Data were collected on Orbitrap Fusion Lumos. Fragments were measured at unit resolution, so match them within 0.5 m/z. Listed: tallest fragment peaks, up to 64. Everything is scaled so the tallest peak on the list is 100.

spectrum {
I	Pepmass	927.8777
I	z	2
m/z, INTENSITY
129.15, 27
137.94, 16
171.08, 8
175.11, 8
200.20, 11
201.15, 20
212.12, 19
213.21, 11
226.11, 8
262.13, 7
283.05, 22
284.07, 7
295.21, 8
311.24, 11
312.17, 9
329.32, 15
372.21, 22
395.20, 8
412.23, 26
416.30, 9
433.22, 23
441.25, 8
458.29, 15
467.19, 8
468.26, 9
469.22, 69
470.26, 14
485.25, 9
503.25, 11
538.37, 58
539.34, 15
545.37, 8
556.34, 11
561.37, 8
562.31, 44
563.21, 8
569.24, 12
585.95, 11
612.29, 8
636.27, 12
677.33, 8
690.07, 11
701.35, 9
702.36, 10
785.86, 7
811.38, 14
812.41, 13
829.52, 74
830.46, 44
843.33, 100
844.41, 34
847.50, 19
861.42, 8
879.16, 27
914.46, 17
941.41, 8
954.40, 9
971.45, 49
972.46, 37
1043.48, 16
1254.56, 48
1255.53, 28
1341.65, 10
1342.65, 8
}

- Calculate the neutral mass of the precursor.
  In daltons, 1853.741, from (m/z − 1.00728) × 2.

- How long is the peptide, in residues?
  Its length is 17 residues.

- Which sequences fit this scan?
  * KAESSPNAEPS(ph)DEGNSR | 99%

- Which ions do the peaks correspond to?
  175.11: y1+, 200.20: b2+, 262.13: y2+, 311.24: b3-H2O+, 329.32: b3+, 416.30: b4+, 433.22: y4+, 485.25: b5-H2O+, 503.25: b5+, 545.37: y5-NH3+, 562.31: y5+, 563.21: y5+ iso1, 677.33: y6+, 843.33: y8-H3PO4+, 879.16: prec-H3PO4++, 914.46: b9+, 941.41: y8+, 1043.48: y10-H3PO4+, 1254.56: y12-H3PO4+, 1255.53: y11+, 1341.65: y13-H3PO4+, 1342.65: y13-H3PO4+ iso1

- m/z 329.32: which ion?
  It is b3+ at m/z 329.32: the first 3 residues (KAE), charge 1+.